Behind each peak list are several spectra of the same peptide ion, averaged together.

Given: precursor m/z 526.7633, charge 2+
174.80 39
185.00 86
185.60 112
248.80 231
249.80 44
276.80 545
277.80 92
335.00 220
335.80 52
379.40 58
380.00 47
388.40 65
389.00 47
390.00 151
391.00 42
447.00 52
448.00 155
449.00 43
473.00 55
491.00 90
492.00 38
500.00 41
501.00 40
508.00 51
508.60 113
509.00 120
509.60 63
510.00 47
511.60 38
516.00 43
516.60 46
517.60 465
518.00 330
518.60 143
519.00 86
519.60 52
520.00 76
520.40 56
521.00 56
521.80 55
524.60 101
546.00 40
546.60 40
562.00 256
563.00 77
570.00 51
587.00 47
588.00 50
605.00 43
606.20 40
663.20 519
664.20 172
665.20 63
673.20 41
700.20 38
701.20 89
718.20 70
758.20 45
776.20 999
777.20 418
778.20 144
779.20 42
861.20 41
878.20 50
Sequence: FELTNIC(cam)R
Confidence: very strong
Mods: carbamidomethylation on C7
Molecular formula: C45H73N13O14S
Explained intensity: 65%
Identified fragments: 174.80 = y1 | 335.00 = y2 | 448.00 = y3 | 562.00 = y4 | 663.20 = y5 | 776.20 = y6 | 276.80 = b2 | 390.00 = b3 | 491.00 = b4 | 605.00 = b5 | 718.20 = b6 | 878.20 = b7 | 758.20 = y6-H2O | 473.00 = b4-H2O | 587.00 = b5-H2O | 588.00 = b5-NH3 | 700.20 = b6-H2O | 701.20 = b6-NH3 | 861.20 = b7-NH3 | 248.80 = a2 | 517.60 = precursor-H2O++ | 391.00 = b3 iso1 | 449.00 = y3 iso1 | 492.00 = b4 iso1 | 563.00 = y4 iso1 | 664.20 = y5 iso1 | 777.20 = y6 iso1

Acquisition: Sample origin: Danio rerio. The experiment used CID for fragmentation. Fragment m/z values are accurate only to about 0.5.